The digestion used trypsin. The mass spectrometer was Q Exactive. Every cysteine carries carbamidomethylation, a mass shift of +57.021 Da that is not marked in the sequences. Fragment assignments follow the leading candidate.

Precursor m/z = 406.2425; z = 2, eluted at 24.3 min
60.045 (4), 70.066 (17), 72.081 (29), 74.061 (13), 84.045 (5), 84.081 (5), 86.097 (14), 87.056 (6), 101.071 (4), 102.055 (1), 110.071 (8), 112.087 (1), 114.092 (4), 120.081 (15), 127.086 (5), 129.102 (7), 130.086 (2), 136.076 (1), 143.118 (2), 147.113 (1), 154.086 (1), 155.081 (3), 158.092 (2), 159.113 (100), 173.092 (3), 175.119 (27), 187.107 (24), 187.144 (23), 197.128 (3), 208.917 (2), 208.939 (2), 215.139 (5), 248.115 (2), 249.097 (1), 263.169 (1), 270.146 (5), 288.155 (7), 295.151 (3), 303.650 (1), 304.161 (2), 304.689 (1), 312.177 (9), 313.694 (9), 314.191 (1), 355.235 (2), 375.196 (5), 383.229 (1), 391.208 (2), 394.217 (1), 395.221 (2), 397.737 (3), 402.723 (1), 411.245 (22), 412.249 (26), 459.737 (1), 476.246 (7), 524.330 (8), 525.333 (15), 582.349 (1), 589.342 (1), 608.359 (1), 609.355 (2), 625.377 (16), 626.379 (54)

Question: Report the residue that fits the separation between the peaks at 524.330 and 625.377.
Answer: That is a gap of 101.047, so it matches threonine (T) (residue mass 101.048).

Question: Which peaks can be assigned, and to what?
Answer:
y1 +R: 175.12
y2 +H: 312.18
y3 +V: 411.25
y4 +I: 524.33
y5 +T: 625.38
b2 +SV: 187.11
b3 +T: 288.16
y1-NH3: 158.09
y2-NH3: 295.15
y3-NH3: 394.22
b3-H2O: 270.15
b4-H2O: 383.23
a1: 60.05
a2: 159.11
TI-CO internal: 187.14
TI-H2O internal: 197.13
TI internal: 215.14
imm V: 72.08
imm T: 74.06
imm L/I: 86.10
imm H: 110.07
imm R-NH3: 112.09

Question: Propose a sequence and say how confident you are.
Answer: SVTIVHR
Estimated confidence: fairly high
Alternatives: SVTLVHR [very low]
The sequence fits with Ile and with Leu.

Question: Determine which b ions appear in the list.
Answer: b2 and b3.

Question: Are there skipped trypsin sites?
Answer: No missed cleavages.

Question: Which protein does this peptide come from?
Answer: Thioredoxin reductase (RAM_47960, A0A9R0P8I3), residues 138 to 144 (shared; other genes: 1).